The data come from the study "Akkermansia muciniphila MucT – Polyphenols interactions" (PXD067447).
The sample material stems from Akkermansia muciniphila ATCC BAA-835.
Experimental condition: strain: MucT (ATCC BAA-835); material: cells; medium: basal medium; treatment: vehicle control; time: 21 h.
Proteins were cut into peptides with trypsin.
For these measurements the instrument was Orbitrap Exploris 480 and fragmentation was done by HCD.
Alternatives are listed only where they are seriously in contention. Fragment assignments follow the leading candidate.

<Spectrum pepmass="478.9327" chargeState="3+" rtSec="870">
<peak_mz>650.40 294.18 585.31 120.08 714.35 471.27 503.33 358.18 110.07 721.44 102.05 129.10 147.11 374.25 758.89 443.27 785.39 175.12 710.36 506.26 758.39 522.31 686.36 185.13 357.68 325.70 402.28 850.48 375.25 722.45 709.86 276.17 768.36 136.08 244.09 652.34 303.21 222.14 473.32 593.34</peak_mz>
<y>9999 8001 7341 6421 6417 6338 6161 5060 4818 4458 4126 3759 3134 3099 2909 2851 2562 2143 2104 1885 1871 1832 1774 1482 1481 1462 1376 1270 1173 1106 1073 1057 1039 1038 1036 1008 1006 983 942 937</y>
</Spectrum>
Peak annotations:
y(1)+ +K: 147.11
y(2)+ +R: 303.21
y(3)+ +V: 402.28
y(4)+ +T: 503.33
y(5)+ +F: 650.40
y(5)++: 325.70
y(6)+ +A: 721.44
y(7)+ +E: 850.48
b(4)+: 358.18
b(5)+ +I: 471.27
b(6)+ +N: 585.31
b(7)+ +E: 714.35
b(7)++: 357.68
b(8)+ +A: 785.39
y(1)-H2O+: 129.10
b(8)-NH3+: 768.36
a(5)+: 443.27
a(7)+: 686.36
int. NE: 244.09
immonium E: 102.05
immonium F: 120.08
Candidates, best first:
1. RGSGINEAFTVRK - high
Chemical formula: C61H103N21O19 | Cleavages seen: 9 of 12 | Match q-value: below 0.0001 | Source protein: Large ribosomal subunit protein bL19 (rplS, B2UM93) | Protein positions: 50-62